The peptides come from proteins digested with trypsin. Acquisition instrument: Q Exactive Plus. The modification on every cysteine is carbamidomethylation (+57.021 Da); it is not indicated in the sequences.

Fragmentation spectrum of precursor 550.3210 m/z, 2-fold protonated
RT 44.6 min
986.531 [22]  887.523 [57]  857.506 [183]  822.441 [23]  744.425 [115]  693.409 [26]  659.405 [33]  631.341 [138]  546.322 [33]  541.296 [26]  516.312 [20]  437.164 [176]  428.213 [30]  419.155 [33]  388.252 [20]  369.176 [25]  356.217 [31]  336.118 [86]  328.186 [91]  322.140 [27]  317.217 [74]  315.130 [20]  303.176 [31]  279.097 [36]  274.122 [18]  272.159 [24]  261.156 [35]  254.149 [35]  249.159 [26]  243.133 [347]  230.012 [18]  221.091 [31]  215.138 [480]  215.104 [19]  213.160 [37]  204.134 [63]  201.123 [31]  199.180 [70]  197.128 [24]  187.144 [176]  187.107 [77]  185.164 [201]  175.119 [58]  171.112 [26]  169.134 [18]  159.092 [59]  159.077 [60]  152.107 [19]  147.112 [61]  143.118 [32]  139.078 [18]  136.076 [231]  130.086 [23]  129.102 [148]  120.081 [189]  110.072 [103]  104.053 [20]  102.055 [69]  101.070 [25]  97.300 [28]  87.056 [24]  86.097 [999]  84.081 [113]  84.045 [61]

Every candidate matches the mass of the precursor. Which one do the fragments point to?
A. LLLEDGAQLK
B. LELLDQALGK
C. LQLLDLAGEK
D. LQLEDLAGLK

(B)

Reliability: high, 99%
Assigned peaks: imm(E-H2O) = 84.045, imm(K-NH3) = 84.081, imm(L/I) = 86.097, imm(Q) = 101.070, imm(E) = 102.055, y(1)-H2O = 129.102, y(1)-NH3 = 130.086, internal LG-CO = 143.118, y(1) = 147.112, internal LG = 171.112, y(2)-NH3 = 187.107, y(2) = 204.134, a(2) = 215.138, b(2) = 243.133, internal DQA = 315.130, y(3) = 317.217, b(3) = 356.217, y(4) = 388.252, internal LDQA = 428.213, y(5) = 516.312, y(6) = 631.341, y(7) = 744.425, y(8) = 857.506